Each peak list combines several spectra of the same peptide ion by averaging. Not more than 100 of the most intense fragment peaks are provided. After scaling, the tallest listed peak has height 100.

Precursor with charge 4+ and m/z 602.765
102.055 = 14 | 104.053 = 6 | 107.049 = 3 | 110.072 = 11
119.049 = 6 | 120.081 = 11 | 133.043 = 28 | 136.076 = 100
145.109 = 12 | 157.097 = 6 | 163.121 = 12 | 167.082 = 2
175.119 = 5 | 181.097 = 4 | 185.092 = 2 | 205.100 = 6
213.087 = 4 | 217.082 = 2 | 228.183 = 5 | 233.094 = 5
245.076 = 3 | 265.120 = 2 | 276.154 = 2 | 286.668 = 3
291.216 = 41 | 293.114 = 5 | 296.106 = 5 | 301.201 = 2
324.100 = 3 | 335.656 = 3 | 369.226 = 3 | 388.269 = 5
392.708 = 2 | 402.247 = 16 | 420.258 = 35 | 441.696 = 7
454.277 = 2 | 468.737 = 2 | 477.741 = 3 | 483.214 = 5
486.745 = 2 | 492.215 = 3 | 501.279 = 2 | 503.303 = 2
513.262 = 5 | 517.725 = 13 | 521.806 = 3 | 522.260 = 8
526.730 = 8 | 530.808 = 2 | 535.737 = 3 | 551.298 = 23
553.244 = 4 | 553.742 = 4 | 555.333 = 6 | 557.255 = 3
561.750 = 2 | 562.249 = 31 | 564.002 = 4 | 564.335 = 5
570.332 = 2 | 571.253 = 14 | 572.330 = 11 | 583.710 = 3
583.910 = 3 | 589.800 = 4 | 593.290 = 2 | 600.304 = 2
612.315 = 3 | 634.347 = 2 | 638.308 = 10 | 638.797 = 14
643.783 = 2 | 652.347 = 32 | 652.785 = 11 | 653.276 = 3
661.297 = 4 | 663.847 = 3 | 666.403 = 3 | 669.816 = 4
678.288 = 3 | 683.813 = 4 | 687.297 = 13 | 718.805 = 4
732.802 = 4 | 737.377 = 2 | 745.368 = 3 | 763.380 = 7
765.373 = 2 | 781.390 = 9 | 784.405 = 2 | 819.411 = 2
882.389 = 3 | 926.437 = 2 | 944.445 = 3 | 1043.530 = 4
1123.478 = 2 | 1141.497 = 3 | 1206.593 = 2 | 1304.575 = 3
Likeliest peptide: (+144.10)-TTRS(+79.97)PDTSAYC(+57.02)YETMEK(+144.10) (prob. 0.95)
PTMs: an iTRAQ 4-plex tag on the N-terminus, phosphorylation on S4, carbamidomethylation on C11 and an iTRAQ 4-plex tag on K17
Formula: C92[13C]6H155N24[15N]2O38PS2
Calculated monoisotopic mass: 2407.0317 Da
Explained intensity: 69%
Protein's organism: Mus musculus
Order not fixed by the main ion series: T1-R3, P5-D6
Marked peaks: y1 = 291.216; y2 = 420.258; y3 = 551.298; y3++ = 276.154; y4 = 652.347; y5 = 781.390; y6 = 944.445; b3 = 503.303; b4++ = 335.656; b6 = 882.389; b6++ = 441.696; b7++ = 492.215; b8++ = 535.737; b9 = 1141.497; b9++ = 571.253; b10 = 1304.575; b10++ = 652.785; b11++ = 732.802; y2-H2O = 402.247; y5-H2O = 763.380; y6-H2O = 926.437; b4-H3PO4 = 572.330; b4-NH3 = 653.276; b4-H3PO4++ = 286.668; b6-H3PO4 = 784.405; b6-H3PO4++ = 392.708; b7-H2O++ = 483.214; b8-H3PO4++ = 486.745; b8-H2O++ = 526.730; b9-H3PO4 = 1043.530; b9-H2O = 1123.478; b9-H3PO4++ = 522.260; b9-H2O++ = 562.249; b10-H3PO4 = 1206.593; b10-H2O++ = 643.783; b11-H3PO4++ = 683.813; internal PD-CO = 185.092; internal TM-CO = 205.100; internal PD = 213.087; internal DT = 217.082; internal TM = 233.094; internal YE-CO = 265.120; internal YE = 293.114; internal YC(+57.02)-CO = 296.106; internal YC(+57.02) = 324.100; Imm-E = 102.055; Imm-M = 104.053; Imm-C(cam) = 133.043; Imm-Y = 136.076; intact tag = 145.109

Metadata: Source species: Mus musculus. How were the ions fragmented? By HCD.